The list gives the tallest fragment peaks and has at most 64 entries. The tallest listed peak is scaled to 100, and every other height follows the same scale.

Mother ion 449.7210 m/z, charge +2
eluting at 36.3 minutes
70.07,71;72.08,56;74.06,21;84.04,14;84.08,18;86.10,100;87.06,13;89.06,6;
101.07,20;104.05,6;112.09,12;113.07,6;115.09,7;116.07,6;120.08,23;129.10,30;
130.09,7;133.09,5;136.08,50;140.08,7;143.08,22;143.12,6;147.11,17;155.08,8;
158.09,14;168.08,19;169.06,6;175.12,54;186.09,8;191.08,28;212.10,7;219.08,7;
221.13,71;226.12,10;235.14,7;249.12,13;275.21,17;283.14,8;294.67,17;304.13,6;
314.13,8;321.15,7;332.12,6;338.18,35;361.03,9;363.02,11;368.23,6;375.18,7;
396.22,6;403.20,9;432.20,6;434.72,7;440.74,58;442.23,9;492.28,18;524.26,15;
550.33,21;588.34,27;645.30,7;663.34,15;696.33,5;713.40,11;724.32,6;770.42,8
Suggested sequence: unidentified
Observed mass: 897.427 Da

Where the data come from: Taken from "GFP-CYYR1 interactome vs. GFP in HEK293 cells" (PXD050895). Sample source (organism): Homo sapiens. Experimental condition: strain: HEK293; material: cell lysate; extract: GFP-Trap affinity pull-down. The peptides result from digestion with trypsin. The peptide ions were fragmented by HCD; the mass spectrometer was Q Exactive HF-X.